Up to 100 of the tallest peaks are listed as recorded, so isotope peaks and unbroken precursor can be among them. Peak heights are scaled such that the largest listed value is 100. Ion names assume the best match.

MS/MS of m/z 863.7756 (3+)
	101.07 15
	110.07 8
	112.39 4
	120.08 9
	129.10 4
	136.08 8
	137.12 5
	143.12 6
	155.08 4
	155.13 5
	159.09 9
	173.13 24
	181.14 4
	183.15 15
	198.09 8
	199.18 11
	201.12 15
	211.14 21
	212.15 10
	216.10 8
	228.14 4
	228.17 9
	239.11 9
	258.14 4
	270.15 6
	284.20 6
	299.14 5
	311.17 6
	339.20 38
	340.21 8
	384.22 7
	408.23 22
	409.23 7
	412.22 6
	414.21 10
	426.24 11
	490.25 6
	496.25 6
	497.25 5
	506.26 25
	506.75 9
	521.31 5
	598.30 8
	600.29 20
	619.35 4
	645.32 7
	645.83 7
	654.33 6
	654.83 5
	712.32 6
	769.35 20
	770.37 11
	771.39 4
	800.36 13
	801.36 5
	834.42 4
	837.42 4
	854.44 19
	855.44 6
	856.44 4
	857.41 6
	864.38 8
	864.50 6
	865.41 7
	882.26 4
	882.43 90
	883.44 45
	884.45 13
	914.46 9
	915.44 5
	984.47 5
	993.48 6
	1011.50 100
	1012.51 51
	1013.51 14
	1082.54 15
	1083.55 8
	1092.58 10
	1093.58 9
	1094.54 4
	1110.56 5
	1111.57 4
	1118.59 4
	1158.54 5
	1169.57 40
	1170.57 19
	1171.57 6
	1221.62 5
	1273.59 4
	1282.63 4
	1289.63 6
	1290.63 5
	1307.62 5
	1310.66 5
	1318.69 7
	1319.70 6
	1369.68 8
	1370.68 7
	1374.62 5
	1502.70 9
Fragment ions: {"101.07": "immonium Q", "110.07": "immonium H", "137.12": "y1-H2O", "155.08": "internal PG", "155.13": "y1", "159.09": "immonium W", "173.13": "internal SI-CO", "183.15": "internal IP-CO", "198.09": "internal QS-H2O", "201.12": "internal SI", "211.14": "internal IP", "216.10": "internal QS", "239.11": "b2", "258.14": "internal SGL", "299.14": "internal PGSG", "339.20": "internal PLQ", "340.21": "internal PLQ 13C", "412.22": "internal PGSGI", "414.21": "y4", "426.24": "internal PLQS", "490.25": "b10 2+", "496.25": "b5", "506.26": "y10 2+", "506.75": "y10 2+ 13C", "598.30": "internal PGSGIW", "600.29": "y5", "645.32": "b13-H2O 2+", "645.83": "b13-NH3 2+", "654.33": "b13 2+", "654.83": "b13 2+ 13C", "712.32": "b7", "769.35": "b8", "854.44": "y17 2+", "857.41": "y8", "882.43": "b9", "883.44": "b9 13C", "884.45": "b9 13C2", "914.46": "y9", "993.48": "y10-H2O", "1011.50": "y10", "1012.51": "y10 13C", "1013.51": "y10 13C2", "1082.54": "y11", "1083.55": "y11 13C", "1092.58": "b11", "1093.58": "b11 13C", "1169.57": "y12", "1170.57": "y12 13C", "1171.57": "y12 13C2", "1289.63": "b13-H2O", "1290.63": "b13-H2O 13C", "1369.68": "y14", "1370.68": "y14 13C"}
Sequence: THSGLTDGIPLQSISAPGSGIWSDGK(+8), probability 99%
PTMs: a heavy SILAC label on K26
Chemical formula: C106[13C]6H177N29[15N]2O39
Calculated mass: 2588.2962 Da
Precursor mass error: +3.4 ppm
Share of listed intensity explained: 74%
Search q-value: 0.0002
Protein match: CCR4-NOT transcription complex subunit 1 (CNOT1, A5YKK6)
Species: Homo sapiens
Precursor neutral mass: 2588.305 Da

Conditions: In terms of species, the sample is from Homo sapiens. Experimental condition: strain: SNU-16; material: cells; health: stomach cancer; fraction: fraction 6. Digestion: trypsin. Instrument: Q Exactive, HCD.